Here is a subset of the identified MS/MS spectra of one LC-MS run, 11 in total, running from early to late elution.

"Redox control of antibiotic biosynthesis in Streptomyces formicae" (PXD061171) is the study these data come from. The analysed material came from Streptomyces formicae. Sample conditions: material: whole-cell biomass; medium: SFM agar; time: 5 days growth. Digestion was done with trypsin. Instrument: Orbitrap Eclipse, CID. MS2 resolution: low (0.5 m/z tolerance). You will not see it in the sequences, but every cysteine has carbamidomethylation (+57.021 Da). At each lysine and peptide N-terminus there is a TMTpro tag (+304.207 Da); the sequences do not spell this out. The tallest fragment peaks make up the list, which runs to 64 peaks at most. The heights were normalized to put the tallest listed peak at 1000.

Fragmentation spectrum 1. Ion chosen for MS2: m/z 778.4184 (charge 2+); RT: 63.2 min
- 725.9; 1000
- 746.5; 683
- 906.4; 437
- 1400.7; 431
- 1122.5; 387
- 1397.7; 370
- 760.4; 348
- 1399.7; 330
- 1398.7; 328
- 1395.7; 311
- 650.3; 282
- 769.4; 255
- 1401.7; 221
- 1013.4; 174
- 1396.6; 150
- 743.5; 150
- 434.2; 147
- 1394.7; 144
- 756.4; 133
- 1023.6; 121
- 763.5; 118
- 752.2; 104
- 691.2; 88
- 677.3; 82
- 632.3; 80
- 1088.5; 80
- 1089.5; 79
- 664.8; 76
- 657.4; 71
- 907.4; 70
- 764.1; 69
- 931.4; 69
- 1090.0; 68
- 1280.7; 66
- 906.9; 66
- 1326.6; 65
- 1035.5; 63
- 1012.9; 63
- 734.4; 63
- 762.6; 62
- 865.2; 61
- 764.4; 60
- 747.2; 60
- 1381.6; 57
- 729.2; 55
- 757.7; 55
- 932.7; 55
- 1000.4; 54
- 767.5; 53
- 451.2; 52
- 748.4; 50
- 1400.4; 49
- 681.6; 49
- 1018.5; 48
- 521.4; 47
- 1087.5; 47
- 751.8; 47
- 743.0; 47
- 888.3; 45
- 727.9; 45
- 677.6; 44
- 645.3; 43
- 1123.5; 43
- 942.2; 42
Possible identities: {"ESEPLASYVTR": "99%"}
PTMs: only the fixed ones | Share of listed intensity explained: 23% | Protein: Long-chain-fatty-acid--CoA ligase (KY5_7307, A0A291QLK2)
Matched peaks: y8 = 906.4, y10 = 1122.5, b3 = 650.3, p-H2O^2 = 769.4, b1 = 434.2, b3-H2O = 632.3, b6 = 931.4, b9 = 1280.7, y9 = 1035.5, b4 = 747.2, b10 = 1381.6, b4-H2O = 729.2, b7-H2O = 1000.4, y8-H2O = 888.3, y10 iso1 = 1123.5

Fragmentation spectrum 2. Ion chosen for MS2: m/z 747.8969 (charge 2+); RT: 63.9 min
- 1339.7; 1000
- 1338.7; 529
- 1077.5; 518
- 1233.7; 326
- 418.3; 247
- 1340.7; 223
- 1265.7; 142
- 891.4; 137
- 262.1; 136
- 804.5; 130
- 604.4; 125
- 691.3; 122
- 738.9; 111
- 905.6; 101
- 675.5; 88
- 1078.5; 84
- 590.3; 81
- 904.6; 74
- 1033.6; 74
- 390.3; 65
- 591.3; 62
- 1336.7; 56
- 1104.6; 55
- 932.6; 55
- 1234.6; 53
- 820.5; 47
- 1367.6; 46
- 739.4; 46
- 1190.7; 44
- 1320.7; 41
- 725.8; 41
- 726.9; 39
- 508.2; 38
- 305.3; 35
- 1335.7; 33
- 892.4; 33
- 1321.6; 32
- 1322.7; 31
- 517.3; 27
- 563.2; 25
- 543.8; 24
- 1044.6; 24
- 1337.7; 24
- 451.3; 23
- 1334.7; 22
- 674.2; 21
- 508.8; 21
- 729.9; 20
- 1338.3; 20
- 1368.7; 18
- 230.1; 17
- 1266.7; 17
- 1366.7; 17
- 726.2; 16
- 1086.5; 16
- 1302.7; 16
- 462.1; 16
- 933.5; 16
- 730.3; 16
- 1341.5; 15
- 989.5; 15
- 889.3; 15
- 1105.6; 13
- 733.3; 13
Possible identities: {"LWAEQTAESR": "99%"}
PTMs: only the fixed ones | Share of listed intensity explained: 47% | Protein: FAD-binding protein (KY5_6674, A0A291QJE3)
Matched peaks: y9 = 1077.5, b8 = 1233.7, b1 = 418.3, y8 = 891.4, y2 = 262.1, b4 = 804.5, b2 = 604.4, y6 = 691.3, p-H2O^2 = 738.9, b3 = 675.5, y9 iso1 = 1078.5, a5 = 904.6, b6 = 1033.6, a1 = 390.3, b7 = 1104.6, b5 = 932.6, b8 iso1 = 1234.6, y7 = 820.5, b9 = 1320.7, y8 iso1 = 892.4, b9 iso1 = 1321.6, y5 = 563.2, b9-H2O = 1302.7, b5 iso1 = 933.5, b7 iso1 = 1105.6

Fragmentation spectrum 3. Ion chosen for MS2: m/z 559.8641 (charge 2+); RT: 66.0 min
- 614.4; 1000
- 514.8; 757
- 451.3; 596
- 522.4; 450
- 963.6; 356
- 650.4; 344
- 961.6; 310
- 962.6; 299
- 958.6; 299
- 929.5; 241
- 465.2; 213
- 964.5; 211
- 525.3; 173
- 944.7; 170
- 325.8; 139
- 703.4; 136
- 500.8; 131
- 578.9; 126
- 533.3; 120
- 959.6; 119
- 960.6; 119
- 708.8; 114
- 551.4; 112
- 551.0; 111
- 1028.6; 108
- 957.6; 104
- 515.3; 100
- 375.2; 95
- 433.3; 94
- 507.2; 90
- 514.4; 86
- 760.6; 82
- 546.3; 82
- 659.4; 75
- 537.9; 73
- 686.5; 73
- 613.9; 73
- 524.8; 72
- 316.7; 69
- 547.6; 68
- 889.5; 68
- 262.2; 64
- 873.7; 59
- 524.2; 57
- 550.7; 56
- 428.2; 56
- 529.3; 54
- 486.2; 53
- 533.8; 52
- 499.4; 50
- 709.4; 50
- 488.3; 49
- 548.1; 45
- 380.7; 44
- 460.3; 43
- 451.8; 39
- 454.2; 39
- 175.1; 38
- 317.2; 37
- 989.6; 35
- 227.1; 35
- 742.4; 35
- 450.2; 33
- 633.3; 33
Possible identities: {"QLITIAR": "90%"}
PTMs: only the fixed ones | Share of listed intensity explained: 10%
Matched peaks: b6 = 944.7, p-H2O^2 = 551.0, b1 = 433.3, b4 = 760.6, b2 = 546.3, b3 = 659.4, y6 = 686.5, b5 = 873.7, b2-NH3 = 529.3, y4 = 460.3, y1 = 175.1, b4-H2O = 742.4

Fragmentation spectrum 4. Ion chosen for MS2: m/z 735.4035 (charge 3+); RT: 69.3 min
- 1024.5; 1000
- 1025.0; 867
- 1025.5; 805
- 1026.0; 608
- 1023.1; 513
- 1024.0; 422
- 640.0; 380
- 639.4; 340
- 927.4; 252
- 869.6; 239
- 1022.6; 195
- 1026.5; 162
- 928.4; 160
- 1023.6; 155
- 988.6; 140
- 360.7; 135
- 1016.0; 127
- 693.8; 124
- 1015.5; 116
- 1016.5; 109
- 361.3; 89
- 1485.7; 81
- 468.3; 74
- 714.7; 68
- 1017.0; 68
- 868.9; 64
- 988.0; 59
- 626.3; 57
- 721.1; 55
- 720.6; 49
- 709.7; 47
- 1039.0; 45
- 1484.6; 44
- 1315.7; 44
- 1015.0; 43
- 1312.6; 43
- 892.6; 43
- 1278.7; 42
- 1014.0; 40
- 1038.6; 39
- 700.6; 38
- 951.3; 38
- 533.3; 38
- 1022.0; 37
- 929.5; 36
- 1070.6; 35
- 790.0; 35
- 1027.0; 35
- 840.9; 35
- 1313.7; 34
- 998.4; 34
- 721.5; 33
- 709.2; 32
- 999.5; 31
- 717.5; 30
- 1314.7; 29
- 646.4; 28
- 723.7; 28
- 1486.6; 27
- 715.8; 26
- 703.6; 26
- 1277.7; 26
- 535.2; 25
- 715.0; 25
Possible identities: {"YGTWDAASGVGDLKR": "90%"}
PTMs: only the fixed ones | Share of listed intensity explained: 17% | Protein: D-alanyl-D-alanine carboxypeptidase (KY5_2768c, A0A291Q8D9)
Matched peaks: y10^2 = 639.4, b5 = 927.4, b5 iso1 = 928.4, y3^2 = 360.7, b14^2 = 1016.0, b1 = 468.3, y14^2 = 868.9, b3 = 626.3, y3 = 720.6, b12 = 1484.6, b10 = 1312.6, y5 = 892.6, y12^2 = 790.0, b10 iso1 = 1313.7, b6 = 998.4, y10 = 1277.7

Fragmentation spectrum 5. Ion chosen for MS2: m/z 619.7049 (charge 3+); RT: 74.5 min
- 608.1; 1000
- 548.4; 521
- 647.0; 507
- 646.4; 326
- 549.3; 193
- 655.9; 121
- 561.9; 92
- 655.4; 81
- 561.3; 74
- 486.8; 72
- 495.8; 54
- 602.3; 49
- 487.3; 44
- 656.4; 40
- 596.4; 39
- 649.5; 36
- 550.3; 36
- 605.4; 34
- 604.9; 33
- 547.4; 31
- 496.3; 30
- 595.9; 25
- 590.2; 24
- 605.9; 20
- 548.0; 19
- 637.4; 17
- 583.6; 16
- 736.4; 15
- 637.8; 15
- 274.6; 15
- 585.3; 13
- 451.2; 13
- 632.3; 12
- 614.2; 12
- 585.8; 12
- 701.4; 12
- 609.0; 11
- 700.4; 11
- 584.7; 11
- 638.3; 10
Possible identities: {"TIILSTGMSTPK": "90%"}
PTMs: only the fixed ones | Share of listed intensity explained: 37% | Protein: N-acetylneuraminate synthase (KY5_4998, A0A291QES1)
Matched peaks: y2 = 548.4, b10-H2O^2 = 646.4, y2 iso1 = 549.3, b10^2 = 655.4, b8^2 = 561.3, b7-H2O^2 = 486.8, b7^2 = 495.8, y3 = 649.5, b9-H2O^2 = 595.9

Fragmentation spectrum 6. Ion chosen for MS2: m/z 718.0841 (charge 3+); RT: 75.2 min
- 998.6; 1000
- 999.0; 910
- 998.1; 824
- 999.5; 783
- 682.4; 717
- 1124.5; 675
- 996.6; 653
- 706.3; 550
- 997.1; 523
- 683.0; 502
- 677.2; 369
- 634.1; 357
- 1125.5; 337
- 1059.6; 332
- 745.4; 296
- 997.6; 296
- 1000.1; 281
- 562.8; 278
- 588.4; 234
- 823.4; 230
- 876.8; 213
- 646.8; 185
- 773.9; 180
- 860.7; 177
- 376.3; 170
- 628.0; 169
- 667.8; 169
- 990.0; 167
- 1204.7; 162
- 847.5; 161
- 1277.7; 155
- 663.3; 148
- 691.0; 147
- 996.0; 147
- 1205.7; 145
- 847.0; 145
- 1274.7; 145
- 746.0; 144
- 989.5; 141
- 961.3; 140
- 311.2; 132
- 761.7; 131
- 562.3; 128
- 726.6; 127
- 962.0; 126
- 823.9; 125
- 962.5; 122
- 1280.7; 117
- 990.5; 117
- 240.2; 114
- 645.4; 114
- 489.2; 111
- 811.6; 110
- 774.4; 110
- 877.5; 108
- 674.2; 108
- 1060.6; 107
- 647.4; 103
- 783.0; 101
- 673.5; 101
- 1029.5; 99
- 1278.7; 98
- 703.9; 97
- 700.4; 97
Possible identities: {"QKEESGLALGAWVR": "90%"}
PTMs: only the fixed ones | Share of listed intensity explained: 9% | Protein: Uncharacterized protein (KY5_6196, A0A291QIB1)
Matched peaks: y5 = 588.4, y13^2 = 860.7, b13^2 = 990.0, b7^2 = 691.0, b11^2 = 847.0, b4^2 = 562.3, b8^2 = 726.6, b10^2 = 811.6, b9^2 = 783.0, y10 = 1029.5

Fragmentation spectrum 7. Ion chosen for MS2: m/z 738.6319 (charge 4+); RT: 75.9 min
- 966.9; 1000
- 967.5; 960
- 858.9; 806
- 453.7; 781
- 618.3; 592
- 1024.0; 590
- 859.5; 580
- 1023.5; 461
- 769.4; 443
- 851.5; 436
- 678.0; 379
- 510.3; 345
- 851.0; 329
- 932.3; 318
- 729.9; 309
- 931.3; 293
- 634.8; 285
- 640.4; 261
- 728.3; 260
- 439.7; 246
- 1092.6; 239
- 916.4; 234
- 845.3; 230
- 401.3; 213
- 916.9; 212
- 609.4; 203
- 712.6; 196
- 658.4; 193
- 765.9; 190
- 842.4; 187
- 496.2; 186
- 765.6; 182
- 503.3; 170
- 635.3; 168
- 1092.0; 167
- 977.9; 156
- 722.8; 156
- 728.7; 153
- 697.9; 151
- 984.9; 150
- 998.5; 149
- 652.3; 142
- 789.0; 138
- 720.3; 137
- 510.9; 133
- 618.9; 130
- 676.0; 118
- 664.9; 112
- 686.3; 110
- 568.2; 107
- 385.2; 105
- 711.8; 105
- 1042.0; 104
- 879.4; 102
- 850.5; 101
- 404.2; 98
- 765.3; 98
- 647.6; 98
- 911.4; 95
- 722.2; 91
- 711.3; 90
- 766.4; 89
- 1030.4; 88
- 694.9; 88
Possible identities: {"VVHEHLTDWFDRNPNEAADIIR": "99%"}
PTMs: only the fixed ones | Share of listed intensity explained: 41% | Protein: DNA gyrase subunit B (gyrB, A0ABY3WC08)
Matched peaks: y16^2 = 966.9, y14^2 = 858.9, b5^2 = 453.7, b8^2 = 618.3, y17^2 = 1023.5, b4 = 769.4, b6^2 = 510.3, y11^2 = 634.8, b3 or y6-H2O = 640.4, y15^2 = 916.4, y3 = 401.3, y6 = 658.4, y13^2 = 765.9, b11^2 = 842.4, b2 = 503.3, y18^2 = 1092.0, y9 = 998.5, b1 = 404.2

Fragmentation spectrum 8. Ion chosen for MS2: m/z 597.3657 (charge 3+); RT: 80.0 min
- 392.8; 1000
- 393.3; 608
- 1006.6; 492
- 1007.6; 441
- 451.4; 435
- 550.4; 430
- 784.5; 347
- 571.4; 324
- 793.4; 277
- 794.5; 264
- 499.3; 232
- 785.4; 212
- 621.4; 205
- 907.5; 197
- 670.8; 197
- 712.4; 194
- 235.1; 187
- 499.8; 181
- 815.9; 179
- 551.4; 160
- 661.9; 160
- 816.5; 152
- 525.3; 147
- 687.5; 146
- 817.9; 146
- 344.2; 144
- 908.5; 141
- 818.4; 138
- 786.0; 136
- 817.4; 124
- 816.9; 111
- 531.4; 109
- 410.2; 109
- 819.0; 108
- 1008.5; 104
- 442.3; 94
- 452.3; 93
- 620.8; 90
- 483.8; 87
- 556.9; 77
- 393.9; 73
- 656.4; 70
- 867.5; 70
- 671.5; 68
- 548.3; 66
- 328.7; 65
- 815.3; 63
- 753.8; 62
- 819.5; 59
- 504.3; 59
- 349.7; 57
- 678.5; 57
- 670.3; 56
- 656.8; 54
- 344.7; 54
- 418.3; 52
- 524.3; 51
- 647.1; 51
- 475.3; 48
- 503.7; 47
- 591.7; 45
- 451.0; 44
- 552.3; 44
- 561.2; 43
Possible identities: {"LLFDNVPHVK": "99%"}
PTMs: only the fixed ones | Share of listed intensity explained: 49% | Protein: Aminodeoxyfutalosine synthase (mqnE, A0A291QDU6)
Matched peaks: y4^2 = 392.8, b6 = 1006.6, y1 = 451.4, y2 = 550.4, y4 = 784.5, b4 = 793.4, y6^2 = 499.3, y4 iso1 = 785.4, b5 = 907.5, b9^2 = 670.8, y2 iso1 = 551.4, y3 = 687.5, y3^2 = 344.2, b5 iso1 = 908.5, b2 = 531.4, y5^2 = 442.3, y1 iso1 = 452.3, b8^2 = 620.8, y7^2 = 556.9, b3 = 678.5, b1 = 418.3, b6^2 = 503.7

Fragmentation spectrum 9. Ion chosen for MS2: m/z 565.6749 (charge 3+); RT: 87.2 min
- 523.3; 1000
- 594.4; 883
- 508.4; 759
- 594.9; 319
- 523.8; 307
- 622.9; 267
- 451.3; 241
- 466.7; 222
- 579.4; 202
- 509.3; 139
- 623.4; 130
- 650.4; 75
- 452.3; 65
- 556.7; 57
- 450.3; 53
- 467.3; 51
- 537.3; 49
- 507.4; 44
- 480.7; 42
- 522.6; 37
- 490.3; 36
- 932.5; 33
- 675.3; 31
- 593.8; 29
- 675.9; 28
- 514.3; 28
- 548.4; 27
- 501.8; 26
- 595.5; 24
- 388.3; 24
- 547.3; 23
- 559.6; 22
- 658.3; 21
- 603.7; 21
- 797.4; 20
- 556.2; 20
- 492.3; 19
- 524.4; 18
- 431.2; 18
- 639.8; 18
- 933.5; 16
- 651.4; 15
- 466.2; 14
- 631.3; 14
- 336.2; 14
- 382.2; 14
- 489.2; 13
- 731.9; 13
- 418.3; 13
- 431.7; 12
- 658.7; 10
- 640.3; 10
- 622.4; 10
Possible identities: {"AWVEAALAAGK": "99%"}
PTMs: only the fixed ones | Share of listed intensity explained: 70% | Protein: Oxidoreductase, N-terminal:Oxidoreductase, C-terminal (KY5_0713, A0A291Q1X2)
Matched peaks: b7^2 = 523.3, b9^2 = 594.4, y2 = 508.4, b10^2 = 622.9, y1 = 451.3, b6^2 = 466.7, y3 = 579.4, y2 iso1 = 509.3, y4 = 650.4, y1 iso1 = 452.3, b6 = 932.5, b7-H2O^2 = 514.3, b6 iso1 = 933.5, y4 iso1 = 651.4

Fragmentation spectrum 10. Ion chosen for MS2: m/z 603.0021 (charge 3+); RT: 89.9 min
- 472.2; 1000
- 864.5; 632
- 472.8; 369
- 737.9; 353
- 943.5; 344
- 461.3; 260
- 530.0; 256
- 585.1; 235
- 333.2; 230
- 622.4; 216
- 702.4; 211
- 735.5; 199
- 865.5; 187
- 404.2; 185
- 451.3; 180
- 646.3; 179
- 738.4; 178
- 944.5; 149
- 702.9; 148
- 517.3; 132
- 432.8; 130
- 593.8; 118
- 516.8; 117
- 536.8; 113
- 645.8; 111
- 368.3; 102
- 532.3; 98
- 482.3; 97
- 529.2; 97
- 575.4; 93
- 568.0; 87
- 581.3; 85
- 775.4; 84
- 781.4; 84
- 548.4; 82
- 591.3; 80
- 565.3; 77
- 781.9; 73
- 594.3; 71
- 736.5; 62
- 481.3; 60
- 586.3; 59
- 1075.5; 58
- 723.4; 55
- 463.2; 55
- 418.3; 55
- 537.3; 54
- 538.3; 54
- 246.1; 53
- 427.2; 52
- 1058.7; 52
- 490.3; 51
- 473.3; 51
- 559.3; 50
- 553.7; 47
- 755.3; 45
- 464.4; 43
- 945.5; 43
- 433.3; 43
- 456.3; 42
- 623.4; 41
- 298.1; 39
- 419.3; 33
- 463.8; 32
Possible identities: {"LFGIEPAEELASAR": "99%"}
PTMs: only the fixed ones | Share of listed intensity explained: 61% | Protein: Membrane protein (KY5_0393, A0A291Q105)
Matched peaks: y9^2 = 472.2, b5 = 864.5, b11^2 = 737.9, y9 = 943.5, y3 = 333.2, b3 = 622.4, b10^2 = 702.4, b4 = 735.5, b5 iso1 = 865.5, y4 = 404.2, y6 = 646.3, y9 iso1 = 944.5, y5 = 517.3, b5^2 = 432.8, b7^2 = 516.8, y10^2 = 536.8, b9^2 = 645.8, b4^2 = 368.3, b8^2 = 581.3, y7 = 775.4, b12^2 = 781.4, b2 = 565.3, a3 = 594.3, b4 iso1 = 736.5, y9-H2O^2 = 463.2, b1 = 418.3, y2 = 246.1, b3 iso1 = 623.4

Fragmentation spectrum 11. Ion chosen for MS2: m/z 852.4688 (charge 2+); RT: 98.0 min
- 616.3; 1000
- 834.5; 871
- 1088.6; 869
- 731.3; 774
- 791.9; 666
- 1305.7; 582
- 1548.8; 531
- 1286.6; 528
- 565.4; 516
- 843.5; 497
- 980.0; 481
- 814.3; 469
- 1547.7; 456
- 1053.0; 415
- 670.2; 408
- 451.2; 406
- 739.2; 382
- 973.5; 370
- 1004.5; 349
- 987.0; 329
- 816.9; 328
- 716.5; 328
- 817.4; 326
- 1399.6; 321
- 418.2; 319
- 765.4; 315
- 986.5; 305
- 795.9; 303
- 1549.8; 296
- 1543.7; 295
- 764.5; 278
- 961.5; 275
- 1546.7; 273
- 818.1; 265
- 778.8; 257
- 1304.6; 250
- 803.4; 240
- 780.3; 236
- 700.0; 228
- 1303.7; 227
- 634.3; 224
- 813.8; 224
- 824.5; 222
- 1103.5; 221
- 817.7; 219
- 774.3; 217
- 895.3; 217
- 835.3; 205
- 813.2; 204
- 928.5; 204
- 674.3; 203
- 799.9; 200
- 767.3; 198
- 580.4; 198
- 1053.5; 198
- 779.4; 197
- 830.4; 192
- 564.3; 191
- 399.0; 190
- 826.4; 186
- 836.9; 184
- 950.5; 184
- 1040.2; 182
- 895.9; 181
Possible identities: {"IAELLEDTGWPR": "90%"}
PTMs: only the fixed ones | Share of listed intensity explained: 21% | Protein: Uncharacterized protein (KY5_4970, A0A291QEJ6)
Matched peaks: y5 = 616.3, b7 = 1088.6, y6 = 731.3, y11 = 1286.6, p-H2O^2 = 843.5, y8 = 973.5, b1 = 418.2, b5-H2O = 826.4